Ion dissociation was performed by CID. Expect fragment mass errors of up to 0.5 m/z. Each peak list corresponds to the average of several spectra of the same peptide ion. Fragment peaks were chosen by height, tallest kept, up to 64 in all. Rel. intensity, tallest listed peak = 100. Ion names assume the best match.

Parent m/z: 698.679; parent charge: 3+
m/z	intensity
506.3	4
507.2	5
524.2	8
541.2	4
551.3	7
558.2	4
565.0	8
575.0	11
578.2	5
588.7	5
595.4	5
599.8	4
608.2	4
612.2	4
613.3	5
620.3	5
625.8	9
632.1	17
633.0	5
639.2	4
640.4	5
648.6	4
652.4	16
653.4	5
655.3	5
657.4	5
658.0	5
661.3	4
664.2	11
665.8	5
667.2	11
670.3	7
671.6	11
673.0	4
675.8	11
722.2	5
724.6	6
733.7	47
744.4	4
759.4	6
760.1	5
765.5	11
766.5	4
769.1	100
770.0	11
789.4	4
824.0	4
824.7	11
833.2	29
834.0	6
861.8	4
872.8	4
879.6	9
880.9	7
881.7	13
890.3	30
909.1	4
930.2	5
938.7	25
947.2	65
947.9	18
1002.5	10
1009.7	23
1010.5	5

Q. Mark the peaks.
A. y6+ at 652.4; y8+ +NL at 879.6; y10++ +RL at 575.0; y12++ +SD at 675.8; y13++ +D at 733.7; y14++ +A at 769.1; y15++ +Q at 833.2; y16++ +N at 890.3; y17++ +N at 947.2; b5+ at 558.2; b7+ +AD at 744.4; y7+ or b14++ at 765.5; y6+ M+1 at 653.4

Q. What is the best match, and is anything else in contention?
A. SNNNQADSDRLNLSFGTIK - 99%

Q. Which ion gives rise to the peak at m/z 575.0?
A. m/z 575.0 is due to y10++, that is, the last 10 residues (RLNLSFGTIK), charge 2+.

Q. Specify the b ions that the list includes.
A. b5 and b7.

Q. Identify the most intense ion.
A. The peak at m/z 769.1 comes from y14++, that is, the last 14 residues (ADSDRLNLSFGTIK), charge 2+.